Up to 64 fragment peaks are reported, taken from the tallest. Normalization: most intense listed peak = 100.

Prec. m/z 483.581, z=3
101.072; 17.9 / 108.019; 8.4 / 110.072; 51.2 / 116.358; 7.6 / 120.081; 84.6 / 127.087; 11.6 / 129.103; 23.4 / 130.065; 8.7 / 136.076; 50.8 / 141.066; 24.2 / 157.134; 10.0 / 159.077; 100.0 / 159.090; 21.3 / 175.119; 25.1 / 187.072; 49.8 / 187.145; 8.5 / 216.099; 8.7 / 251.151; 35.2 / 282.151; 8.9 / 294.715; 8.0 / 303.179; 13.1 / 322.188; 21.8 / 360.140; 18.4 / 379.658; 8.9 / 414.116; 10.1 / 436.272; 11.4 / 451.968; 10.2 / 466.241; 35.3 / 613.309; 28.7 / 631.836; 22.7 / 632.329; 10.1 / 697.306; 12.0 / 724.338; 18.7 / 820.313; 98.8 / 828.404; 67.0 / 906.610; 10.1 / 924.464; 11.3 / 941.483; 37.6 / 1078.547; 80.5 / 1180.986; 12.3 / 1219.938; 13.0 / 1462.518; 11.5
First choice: DAALHLSQFYQR 0.99
Modified residues: none
Molecular formula: C65H97N19O19
Monoisotopic mass: 1447.7208 Da
Backbone bonds with an ion: 8 of 11
Order not fixed by the main ion series: D1-A2, A3-L4, S7-Q8
Assigned peaks: {"101.072": "immonium Q", "110.072": "immonium H", "120.081": "immonium F", "136.076": "immonium Y", "159.077": "a2+", "175.119": "y1+", "187.072": "b2+", "216.099": "internal-SQ", "251.151": "internal-LH", "303.179": "y2+", "322.188": "internal-ALH", "466.241": "y3+", "613.309": "y4+", "631.836": "y10++", "724.338": "y5-NH3+", "828.404": "y6+", "924.464": "y7-NH3+", "941.483": "y7+", "1078.547": "y8+"}

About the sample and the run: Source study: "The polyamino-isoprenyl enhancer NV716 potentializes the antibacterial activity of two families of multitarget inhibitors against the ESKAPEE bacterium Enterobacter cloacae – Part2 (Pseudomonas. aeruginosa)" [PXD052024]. Sample source (organism): Pseudomonas aeruginosa BWHPSA046. The sample: strain: PAO1; material: total cell lysate; extract: streptavidin enrichment of desthiobiotin-clicked proteins. Proteins were digested with trypsin. MS used: Q Exactive Plus. Fragments with a clear isotope pattern were recalculated as singly charged ions.